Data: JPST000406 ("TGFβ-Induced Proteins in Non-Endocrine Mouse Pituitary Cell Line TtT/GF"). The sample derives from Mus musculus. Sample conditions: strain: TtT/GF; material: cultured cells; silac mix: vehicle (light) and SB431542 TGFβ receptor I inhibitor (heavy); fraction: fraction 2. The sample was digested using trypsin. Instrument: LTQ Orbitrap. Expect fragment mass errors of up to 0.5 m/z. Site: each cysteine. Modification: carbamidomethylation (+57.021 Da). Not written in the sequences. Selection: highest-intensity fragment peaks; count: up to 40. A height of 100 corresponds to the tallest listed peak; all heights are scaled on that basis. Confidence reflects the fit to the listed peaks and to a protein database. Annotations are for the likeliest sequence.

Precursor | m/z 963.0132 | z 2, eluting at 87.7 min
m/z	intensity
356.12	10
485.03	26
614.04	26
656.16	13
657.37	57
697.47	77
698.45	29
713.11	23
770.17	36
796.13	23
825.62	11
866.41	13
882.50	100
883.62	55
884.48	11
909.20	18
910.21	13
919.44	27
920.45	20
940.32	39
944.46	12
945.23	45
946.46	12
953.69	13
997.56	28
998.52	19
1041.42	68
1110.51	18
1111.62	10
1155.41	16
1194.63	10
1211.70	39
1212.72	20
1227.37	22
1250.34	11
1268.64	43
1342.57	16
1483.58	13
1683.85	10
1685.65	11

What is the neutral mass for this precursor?
The value is 1924.012 Da, the product of (m/z − 1.00728) and 2.

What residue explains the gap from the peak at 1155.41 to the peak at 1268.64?
The distance between the peaks is 113.23, which fits the residue mass of leucine or isoleucine (L/I), 113.08.

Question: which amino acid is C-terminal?
K, that is, lysine.

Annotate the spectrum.
- y6, 657.37
- y7, 770.17
- y9, 940.32
- y10, 1041.42
- y12, 1227.37
- y13, 1342.57
- y16, 1683.85
- b11, 1155.41
- b12, 1268.64
- b14, 1483.58
- b16, 1685.65
- b8-H2O or y8-NH3, 866.41
- prec-H2O 2+, 953.69

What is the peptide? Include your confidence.
LQVELDSVTGLLSQSDSK(+6.02) (99%)

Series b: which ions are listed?
b11, b12, b14 and b16.